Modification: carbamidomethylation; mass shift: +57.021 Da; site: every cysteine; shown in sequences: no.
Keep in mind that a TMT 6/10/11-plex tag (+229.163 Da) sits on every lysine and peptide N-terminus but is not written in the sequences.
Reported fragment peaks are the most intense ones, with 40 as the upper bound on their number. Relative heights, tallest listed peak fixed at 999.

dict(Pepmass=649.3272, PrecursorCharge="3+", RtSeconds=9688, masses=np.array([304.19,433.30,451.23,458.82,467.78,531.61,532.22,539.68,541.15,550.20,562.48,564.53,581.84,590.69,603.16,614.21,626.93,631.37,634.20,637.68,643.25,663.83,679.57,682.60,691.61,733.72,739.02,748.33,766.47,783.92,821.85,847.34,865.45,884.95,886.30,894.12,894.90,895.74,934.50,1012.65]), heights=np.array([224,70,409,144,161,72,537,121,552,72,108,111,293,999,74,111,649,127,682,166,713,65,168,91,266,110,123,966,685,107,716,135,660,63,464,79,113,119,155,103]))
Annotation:
| m/z | ion |
|---|---|
| 304.19 | y2 +ER |
| 451.23 | y3 +F |
| 766.47 | y6 +SDI |
| 865.45 | y7 +V |
| 1012.65 | y8 +F |
| 550.20 | y9(2+) +S |
| 847.34 | b6 |
| 934.50 | b7 +S |
| 467.78 | b7(2+) |
| 541.15 | b8(2+) +F |
| 590.69 | b9(2+) +V |
| 634.20 | b10(2+) +S |
| 748.33 | b12(2+) +DI |
| 821.85 | b13(2+) +F |
| 886.30 | b14(2+) +E |
| 663.83 | y11-18(2+) |
| 458.82 | b7-18(2+) |
| 532.22 | b8-18(2+) |
| 581.84 | b9-18(2+) |
| 643.25 | p-18(3+) |
Call: AMGIMNSFVSDIFER
Match confidence: very high
Modified residues: only the fixed ones | Precursor mass error: -2.2 ppm | Cleavages seen: 8 of 14

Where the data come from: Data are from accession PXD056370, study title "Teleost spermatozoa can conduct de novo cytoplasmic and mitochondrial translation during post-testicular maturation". The sample was taken from Sparus aurata. Proteins were cut into peptides with trypsin. Peptides were fragmented with CID. Expect fragment mass errors of up to 0.5 m/z.